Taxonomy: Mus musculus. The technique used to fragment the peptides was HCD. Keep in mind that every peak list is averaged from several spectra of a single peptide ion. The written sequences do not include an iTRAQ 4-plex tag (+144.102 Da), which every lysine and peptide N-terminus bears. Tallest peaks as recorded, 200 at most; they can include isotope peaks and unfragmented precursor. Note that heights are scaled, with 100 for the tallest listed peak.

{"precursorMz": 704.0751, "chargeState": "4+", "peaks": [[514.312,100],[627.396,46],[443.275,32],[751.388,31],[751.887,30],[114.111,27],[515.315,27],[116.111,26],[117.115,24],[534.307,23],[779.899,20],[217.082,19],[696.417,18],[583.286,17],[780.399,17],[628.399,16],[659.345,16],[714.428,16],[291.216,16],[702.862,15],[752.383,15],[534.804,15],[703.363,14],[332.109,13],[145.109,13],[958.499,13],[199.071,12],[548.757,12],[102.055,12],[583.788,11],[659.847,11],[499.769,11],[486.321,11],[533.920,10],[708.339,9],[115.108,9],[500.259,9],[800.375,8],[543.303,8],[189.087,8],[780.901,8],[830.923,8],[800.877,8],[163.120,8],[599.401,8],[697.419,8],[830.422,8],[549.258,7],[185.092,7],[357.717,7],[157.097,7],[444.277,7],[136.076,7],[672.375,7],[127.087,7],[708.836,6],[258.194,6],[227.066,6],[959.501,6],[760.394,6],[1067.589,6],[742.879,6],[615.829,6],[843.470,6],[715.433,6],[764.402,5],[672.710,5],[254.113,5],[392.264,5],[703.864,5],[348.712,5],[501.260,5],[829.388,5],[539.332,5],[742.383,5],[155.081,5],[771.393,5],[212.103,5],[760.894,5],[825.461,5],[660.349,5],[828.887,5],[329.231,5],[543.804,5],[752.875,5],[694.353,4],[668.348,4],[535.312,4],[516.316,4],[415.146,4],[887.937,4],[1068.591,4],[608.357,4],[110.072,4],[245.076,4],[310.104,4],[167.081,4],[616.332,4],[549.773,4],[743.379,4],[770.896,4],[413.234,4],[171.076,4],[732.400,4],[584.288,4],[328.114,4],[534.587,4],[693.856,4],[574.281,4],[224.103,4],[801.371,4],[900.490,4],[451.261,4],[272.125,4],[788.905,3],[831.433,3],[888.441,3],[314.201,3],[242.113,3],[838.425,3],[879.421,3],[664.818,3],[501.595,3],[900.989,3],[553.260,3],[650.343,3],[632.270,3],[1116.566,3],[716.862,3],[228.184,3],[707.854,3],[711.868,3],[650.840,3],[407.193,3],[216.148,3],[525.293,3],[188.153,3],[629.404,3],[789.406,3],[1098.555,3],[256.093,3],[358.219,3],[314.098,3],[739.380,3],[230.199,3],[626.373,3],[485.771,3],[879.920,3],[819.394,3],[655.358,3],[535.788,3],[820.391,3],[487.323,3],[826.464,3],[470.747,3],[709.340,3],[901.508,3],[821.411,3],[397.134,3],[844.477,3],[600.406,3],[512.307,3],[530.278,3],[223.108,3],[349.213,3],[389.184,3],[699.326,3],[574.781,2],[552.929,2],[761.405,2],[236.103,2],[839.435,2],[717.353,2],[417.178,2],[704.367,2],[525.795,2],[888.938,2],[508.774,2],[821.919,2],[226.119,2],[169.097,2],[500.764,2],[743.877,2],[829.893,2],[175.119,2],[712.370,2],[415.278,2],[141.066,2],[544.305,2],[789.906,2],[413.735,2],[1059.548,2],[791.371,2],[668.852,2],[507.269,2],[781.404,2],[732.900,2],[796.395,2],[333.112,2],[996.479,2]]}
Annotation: imm E 102.055, imm H 110.072, reporter 114.111, reporter 115.108, reporter 116.111, reporter 117.115, internal GP-CO 127.087, imm Y 136.076, tag ion 145.109, internal GP 155.081, internal PS-CO 157.097, internal PS-H2O 167.081, internal PS 185.092, internal SE-CO 189.087, internal SE-H2O 199.071, internal SE 217.082, internal GPS-H2O 224.103, internal ED-H2O 227.066, a1 230.199, internal GPS 242.113, internal ED 245.076, internal PSS-H2O 254.113, b1 258.194, internal PSS 272.125, y1 291.216, internal SED-H2O 314.098, b2 329.231, internal SED 332.109, internal SED isotope 333.112, y2 392.264, a3 415.278, b3 443.275, b3 isotope 444.277, y6-H3PO4 2+ 451.261, a4 486.321, a4 isotope 487.323, b4 514.312, b4 isotope 515.315, b4 2nd isotope 516.316, y3 539.332, y8-H3PO4 2+ 583.286, y8-H3PO4 2+ isotope 583.788, y8-H3PO4 2+ 2nd isotope 584.288, a5 599.401, a5 isotope 600.406, y4-H3PO4 608.357, b5 627.396, b5 isotope 628.399, b5 2nd isotope 629.404, y8 2+ 632.270, y9-H3PO4 2+ 664.818, b6-H2O 696.417, b6-H2O isotope 697.419, y10-H3PO4 2+ 708.339, y10-H3PO4 2+ isotope 708.836, y10-H3PO4 2+ 2nd isotope 709.340, b6 714.428, b6 isotope 715.433, y12-H3PO4 2+ 800.375, y12-H3PO4 2+ isotope 800.877, y12-H3PO4 2+ 2nd isotope 801.371, b7-H2O 825.461, b7-H2O isotope 826.464, y13-H3PO4 2+ 828.887, y13-H3PO4 2+ isotope 829.388, y13-H3PO4 2+ 2nd isotope 829.893, b7 843.470, b7 isotope 844.477, y6-H3PO4 901.508, b8 958.499, b8 isotope 959.501, b9 1059.548, b10-H2O 1098.555, b10 1116.566
Candidate peptides: {"LANALSEDTGPSSYPS(ph)HRS(ph)FTK": "strong", "LANALSEDTGPSSY(ph)PSHRS(ph)FTK": "very weak"}
PTMs: phosphorylation on S16 and phosphorylation on S19
Elemental formula: C110[13C]6H183N31[15N]2O44P2
Calculated mass: 2812.2714 Da
Explained intensity: 53%
Cleavages seen: 14 of 21
Residues whose order the peaks leave open: P11-Y14, P15-S19